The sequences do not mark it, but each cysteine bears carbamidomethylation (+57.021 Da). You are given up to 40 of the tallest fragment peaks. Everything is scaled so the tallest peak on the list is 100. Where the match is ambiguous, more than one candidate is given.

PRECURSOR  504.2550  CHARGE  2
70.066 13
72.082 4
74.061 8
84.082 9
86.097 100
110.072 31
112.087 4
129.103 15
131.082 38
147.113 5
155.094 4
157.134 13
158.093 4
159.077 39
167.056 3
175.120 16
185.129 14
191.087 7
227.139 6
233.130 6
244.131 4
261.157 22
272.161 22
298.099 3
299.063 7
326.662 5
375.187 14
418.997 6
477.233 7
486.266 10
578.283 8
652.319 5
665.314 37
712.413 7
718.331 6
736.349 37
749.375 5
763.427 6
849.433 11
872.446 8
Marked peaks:
  147.113 y1
  261.157 y2
  477.233 y4
  578.283 y5
  665.314 y6
  736.349 y7
  849.433 y8
  159.077 b2
  272.161 b3
  129.103 y1-18
  244.131 y2-17
  131.082 a2
  157.134 internal AL-28
  185.129 internal AL
  74.061 imm T
  84.082 imm K-17
  86.097 imm L/I
ID: SALASTTDNK
Assignment confidence: 0.99
Chemical formula: C40H70N12O18
Calculated mass: 1006.4931 Da
Precursor mass error: +2.3 ppm
Matched intensity: 68%
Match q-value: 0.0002
Species: Streptomyces rimosus
Observed mass: 1006.495 Da
Order taken from the database: S1-A2, T7-D8

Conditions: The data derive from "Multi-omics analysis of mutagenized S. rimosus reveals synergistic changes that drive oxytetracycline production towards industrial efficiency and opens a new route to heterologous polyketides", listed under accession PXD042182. The analysed material came from Streptomyces rimosus subsp. rimosus. Sample details: material: cells. Proteolysis was carried out with trypsin. MS/MS acquired on Q Exactive HF. The software merged each recognised isotope cluster into one peak at charge 1.